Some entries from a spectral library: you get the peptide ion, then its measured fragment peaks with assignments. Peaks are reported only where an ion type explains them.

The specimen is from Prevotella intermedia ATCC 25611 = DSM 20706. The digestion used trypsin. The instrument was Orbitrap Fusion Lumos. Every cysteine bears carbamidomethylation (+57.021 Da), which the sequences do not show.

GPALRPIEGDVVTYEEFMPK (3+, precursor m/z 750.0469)
120.080 30 imm(F)
129.102 45 y1-H2O
130.086 7 y1-NH3
136.075 56 imm(Y)
147.112 21 y1
155.081 9 b2
169.097 7 internal PA
173.128 12 internal VT-CO
201.123 16 internal VT
226.119 8 b3
226.155 11 y2-H2O
237.123 13 internal TY-CO
244.165 49 y2
265.119 6 internal TY
375.205 13 y3
394.163 6 internal TYE
406.160 7 internal EEF
417.743 8 b8^2+
422.157 7 internal YEE
495.303 11 b5
503.769 27 b10^2+
651.320 13 y5
780.360 27 y6
834.479 9 b8
943.424 31 y7
1006.531 100 b10
1044.471 65 y8
1105.595 59 b11
1143.537 22 y9
1176.667 11 a12
1204.675 10 b12
Certainty: very high, 99%

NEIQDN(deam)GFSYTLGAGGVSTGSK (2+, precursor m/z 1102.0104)
120.080 4 imm(F)
129.102 3 y1-H2O
147.112 5 y1
216.098 26 a2
226.082 17 b2-H2O
227.066 5 b2-NH3
234.145 6 y2
242.150 10 internal IQ
244.092 100 b2
291.166 17 y3
329.182 4 a3
339.166 7 b3-H2O
340.150 8 b3-NH3
357.177 54 b3
374.203 5 y4-H2O
392.214 19 y4
407.156 4 internal N(deam)GFS
416.141 5 internal QDN(deam)G
461.236 4 y5-H2O
479.245 50 y5
485.235 4 b4
578.314 9 y6
600.260 4 b5
635.335 18 y7
674.346 4 y8-H2O
692.356 56 y8
763.393 20 y9
802.405 6 y10-H2O
820.414 87 y10
914.919 4 y19-H2O^2+
933.498 34 y11
1016.533 4 y12-H2O
1034.545 43 y12
1197.608 22 y13
1266.627 4 y14-H2O
1284.638 30 y14
1431.707 10 y15
1488.727 17 y16
1586.735 5 y17-NH3
1603.751 16 y17
1700.763 3 y18-H2O
1718.777 14 y18
1829.813 6 y19-NH3
1846.834 4 y19
Certainty: very high, 99%